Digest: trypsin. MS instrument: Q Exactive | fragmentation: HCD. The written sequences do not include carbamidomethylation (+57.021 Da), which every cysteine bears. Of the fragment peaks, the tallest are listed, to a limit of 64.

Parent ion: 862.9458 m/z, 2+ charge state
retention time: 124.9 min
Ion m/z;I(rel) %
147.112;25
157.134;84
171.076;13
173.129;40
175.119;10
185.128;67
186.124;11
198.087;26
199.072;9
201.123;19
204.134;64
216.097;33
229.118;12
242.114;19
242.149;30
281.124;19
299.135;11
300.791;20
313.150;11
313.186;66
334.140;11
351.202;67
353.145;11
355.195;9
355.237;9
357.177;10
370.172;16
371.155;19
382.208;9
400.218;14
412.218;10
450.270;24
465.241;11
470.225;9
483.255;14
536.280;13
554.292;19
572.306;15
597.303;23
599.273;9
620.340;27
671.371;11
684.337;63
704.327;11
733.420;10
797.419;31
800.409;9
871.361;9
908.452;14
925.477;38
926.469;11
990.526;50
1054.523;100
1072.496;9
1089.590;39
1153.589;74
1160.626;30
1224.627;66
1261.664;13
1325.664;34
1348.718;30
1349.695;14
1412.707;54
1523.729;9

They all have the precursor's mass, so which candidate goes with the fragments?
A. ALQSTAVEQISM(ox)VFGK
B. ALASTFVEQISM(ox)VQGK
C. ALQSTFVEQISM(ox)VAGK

Answer: A (ALQSTAVEQISM(ox)VFGK). The b and y ion matches total 19 for A, 3 for B and 8 for C.

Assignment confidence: confident, 99%
Labelled peaks: y1 at 147.112 | y2 at 204.134 | y3 at 351.202 | y4 at 450.270 | y5 at 597.303 | y6 at 684.337 | y7 at 797.419 | y8 at 925.477 | y9 at 1054.523 | y10 at 1153.589 | y11 at 1224.627 | y12 at 1325.664 | y13 at 1412.707 | b2 at 185.128 | b3 at 313.186 | b4 at 400.218 | b6 at 572.306 | b7 at 671.371 | b8 at 800.409 | y2-H2O at 186.124 | y6-CH4SO at 620.340 | y7-CH4SO at 733.420 | y8-NH3 at 908.452 | y9-CH4SO at 990.526 | y10-CH4SO at 1089.590 | y11-CH4SO at 1160.626 | y14-NH3 at 1523.729 | b4-H2O at 382.208 | b5-H2O at 483.255 | b6-H2O at 554.292 | a2 at 157.134 | internal IS-CO at 173.129 | internal QS-H2O at 198.087 | internal IS at 201.123 | internal QS at 216.097 | internal VE at 229.118 | internal LQ at 242.149 | internal SM(ox)V at 334.140 | internal VEQ at 357.177